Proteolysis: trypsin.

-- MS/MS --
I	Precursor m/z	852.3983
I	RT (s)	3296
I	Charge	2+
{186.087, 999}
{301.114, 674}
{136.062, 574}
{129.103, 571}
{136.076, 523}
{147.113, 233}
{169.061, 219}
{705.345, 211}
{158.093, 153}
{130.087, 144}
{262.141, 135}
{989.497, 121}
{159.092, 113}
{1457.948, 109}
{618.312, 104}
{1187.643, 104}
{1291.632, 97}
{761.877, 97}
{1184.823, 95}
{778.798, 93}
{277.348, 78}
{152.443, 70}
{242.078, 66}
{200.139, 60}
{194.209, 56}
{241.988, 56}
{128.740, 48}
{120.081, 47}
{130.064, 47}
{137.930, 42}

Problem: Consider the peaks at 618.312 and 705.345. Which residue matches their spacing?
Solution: The difference is 87.033, which corresponds to serine (S), residue mass 87.032.

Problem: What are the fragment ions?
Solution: 129.103 = y1-18; 130.087 = y1-17; 147.113 = y1; 158.093 = a2; 159.092 = Imm-W; 169.061 = b2-17; 186.087 = b2; 262.141 = y2; 301.114 = b3; 618.312 = y5; 705.345 = y6; 989.497 = y9

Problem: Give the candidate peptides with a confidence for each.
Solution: NADIDWGQVSDQLDK, probability 99%

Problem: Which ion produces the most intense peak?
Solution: The peak at m/z 186.087 comes from b2, that is, the first 2 residues (NA), charge 1+.

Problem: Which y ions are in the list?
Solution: y1, y2, y5, y6 and y9.